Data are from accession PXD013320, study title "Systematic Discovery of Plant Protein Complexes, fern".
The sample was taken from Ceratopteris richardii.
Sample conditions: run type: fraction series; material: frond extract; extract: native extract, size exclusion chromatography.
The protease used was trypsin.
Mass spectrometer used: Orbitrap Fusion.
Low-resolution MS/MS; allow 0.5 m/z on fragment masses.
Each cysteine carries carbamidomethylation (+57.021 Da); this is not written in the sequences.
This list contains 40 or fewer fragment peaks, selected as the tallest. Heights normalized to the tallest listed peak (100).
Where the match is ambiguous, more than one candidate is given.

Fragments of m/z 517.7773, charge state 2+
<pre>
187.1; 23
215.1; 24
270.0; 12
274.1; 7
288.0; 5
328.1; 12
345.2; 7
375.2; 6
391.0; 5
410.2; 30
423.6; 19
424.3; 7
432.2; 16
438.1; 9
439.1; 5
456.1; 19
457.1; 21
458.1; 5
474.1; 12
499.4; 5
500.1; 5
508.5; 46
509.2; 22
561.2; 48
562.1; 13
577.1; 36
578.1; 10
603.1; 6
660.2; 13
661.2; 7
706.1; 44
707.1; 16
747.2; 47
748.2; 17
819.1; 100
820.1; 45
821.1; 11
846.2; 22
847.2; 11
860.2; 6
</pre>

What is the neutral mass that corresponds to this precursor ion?
1033.540 Da, obtained as 2 × (m/z − 1.00728).

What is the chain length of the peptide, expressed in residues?
The peptide is 10 residues long.

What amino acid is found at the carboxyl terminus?
Arginine [R].

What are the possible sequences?
STVSVESAVR [very strong]

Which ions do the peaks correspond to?
| m/z | ion |
|---|---|
| 274.1 | y2+ +VR |
| 345.2 | y3+ +A |
| 432.2 | y4+ +S |
| 561.2 | y5+ +E |
| 660.2 | y6+ +V |
| 747.2 | y7+ +S |
| 846.2 | y8+ +V |
| 423.6 | y8++ |
| 288.0 | b3+ +STV |
| 375.2 | b4+ +S |
| 474.1 | b5+ +V |
| 603.1 | b6+ +E |
| 860.2 | b9+ +SAV |
| 328.1 | y3-NH3+ |
| 270.0 | b3-H2O+ |
| 456.1 | b5-H2O+ |
| 508.5 | prec-H2O++ |
| 562.1 | y5+ 13C |
| 661.2 | y6+ 13C |
| 748.2 | y7+ 13C |
| 847.2 | y8+ 13C |

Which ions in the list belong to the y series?
y2, y3, y4, y5, y6, y7 and y8.

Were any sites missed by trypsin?
The peptide contains none.

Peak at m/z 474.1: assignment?
It is b5+ at m/z 474.1: the first 5 residues (STVSV), charge 1+.